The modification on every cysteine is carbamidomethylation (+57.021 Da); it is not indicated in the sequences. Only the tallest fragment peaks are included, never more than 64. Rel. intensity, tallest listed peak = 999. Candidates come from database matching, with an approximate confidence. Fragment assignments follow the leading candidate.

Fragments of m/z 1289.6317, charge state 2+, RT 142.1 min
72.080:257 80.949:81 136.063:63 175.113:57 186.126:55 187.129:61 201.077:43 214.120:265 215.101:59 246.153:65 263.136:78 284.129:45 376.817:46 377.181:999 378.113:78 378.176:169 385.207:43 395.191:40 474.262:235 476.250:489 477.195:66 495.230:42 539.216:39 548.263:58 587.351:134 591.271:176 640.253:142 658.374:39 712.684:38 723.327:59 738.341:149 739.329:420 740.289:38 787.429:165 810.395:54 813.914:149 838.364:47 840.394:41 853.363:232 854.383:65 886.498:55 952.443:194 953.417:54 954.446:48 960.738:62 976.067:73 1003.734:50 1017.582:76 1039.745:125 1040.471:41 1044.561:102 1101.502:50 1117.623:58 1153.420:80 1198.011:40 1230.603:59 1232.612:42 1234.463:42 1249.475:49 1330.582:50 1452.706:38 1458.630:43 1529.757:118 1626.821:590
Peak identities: 246.153 = y2, 474.262 = y4, 587.351 = y5, 658.374 = y6, 787.429 = y7, 886.498 = y8, 1044.561 = y10, 1230.603 = y12, 1529.757 = y15, 1626.821 = y16, 813.914 = y16^2, 1232.612 = y23^2, 214.120 = b2, 377.181 = b3, 476.250 = b4, 591.271 = b5, 738.341 = b6, 853.363 = b7, 952.443 = b8, 186.126 = a2, 215.101 = internal VD, 263.136 = internal VY, 477.195 = internal VDFD, 72.080 = imm(V)
Sequences that fit:
  (carb)-AVYVDFDVPADLADSAVEALEVAR - fairly high, 90%
Elemental formula: C114H176N28O40 | Error: -4.3 ppm | Protein: Large ribosomal subunit protein eL8 (rpl7AE, I3R865) | Organism: Haloferax mediterranei | Neutral mass: 2577.249 Da | Order not fixed by the main ion series: A10-L12, A13-D14, S15-A16, E21-V22, A23-R24

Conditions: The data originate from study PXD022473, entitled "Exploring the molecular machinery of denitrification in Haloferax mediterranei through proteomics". Source organism: Haloferax mediterranei ATCC 33500. Conditions of this sample: strain: R-4 (ATCC 33500); material: membrane fraction (detergent micelles); genotype: wild type; treatment: anaerobic with 50 mM nitrate (denitrifying); time: 6 days anaerobic incubation; medium: 20% salt water with 0.5% yeast extract; extract: Triton X-100 solubilised membrane proteins; method: reversed-phase peptide LC, positive ESI QTOF, Auto MS/MS. The peptides result from digestion with trypsin. Ions fragmented via CID.